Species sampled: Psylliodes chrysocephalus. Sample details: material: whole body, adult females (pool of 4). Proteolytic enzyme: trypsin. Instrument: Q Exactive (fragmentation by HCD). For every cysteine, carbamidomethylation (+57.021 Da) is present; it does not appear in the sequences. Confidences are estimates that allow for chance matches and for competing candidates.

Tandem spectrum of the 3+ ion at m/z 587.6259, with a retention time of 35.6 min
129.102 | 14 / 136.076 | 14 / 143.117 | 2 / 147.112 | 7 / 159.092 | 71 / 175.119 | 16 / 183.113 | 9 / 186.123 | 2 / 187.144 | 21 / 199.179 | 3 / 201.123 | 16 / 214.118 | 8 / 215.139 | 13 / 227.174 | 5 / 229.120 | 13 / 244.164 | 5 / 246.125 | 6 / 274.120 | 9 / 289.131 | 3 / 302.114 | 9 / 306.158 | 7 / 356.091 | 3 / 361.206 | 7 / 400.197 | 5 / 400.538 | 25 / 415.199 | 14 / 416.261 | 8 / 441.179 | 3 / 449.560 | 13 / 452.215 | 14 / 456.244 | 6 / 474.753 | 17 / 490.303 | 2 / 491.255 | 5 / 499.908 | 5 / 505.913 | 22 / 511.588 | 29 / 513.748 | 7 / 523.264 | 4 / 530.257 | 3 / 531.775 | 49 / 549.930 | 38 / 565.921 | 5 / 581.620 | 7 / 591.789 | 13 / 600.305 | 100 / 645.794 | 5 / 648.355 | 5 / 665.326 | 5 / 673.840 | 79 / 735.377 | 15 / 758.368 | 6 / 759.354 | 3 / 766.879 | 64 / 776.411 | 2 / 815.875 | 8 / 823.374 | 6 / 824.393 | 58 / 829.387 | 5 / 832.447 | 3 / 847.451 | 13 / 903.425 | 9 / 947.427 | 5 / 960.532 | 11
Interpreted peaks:
* 175.119 = y1 +R
* 491.255 = y5
* 735.377 = y7 +PF
* 474.753 = y9²⁺ +GR
* 531.775 = y10²⁺ +N
* 600.305 = y11²⁺ +H
* 673.840 = y12²⁺ +F
* 449.560 = y12³⁺
* 766.879 = y13²⁺ +W
* 511.588 = y13³⁺
* 824.393 = y14²⁺ +D
* 549.930 = y14³⁺
* 229.120 = b2 +ID
* 415.199 = b3 +W
* 513.748 = b8²⁺
* 523.264 = y10-NH3²⁺
* 591.789 = y11-NH3²⁺
* 665.326 = y12-NH3²⁺
* 758.368 = y13-NH3²⁺
* 815.875 = y14-NH3²⁺
* 201.123 = a2
* 581.620 = parent-H2O³⁺
* 274.120 = internal DW-CO
* 302.114 = internal DW
* 159.092 = imm(W)
Best candidate: IDWFHNGRPFATGSR, 99%
Modified residues: none
Intensity explained: 70%
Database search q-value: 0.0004
Precursor neutral mass: 1759.856 Da
Stretches of unproven order: G7-R8, P9-F10, A11-S14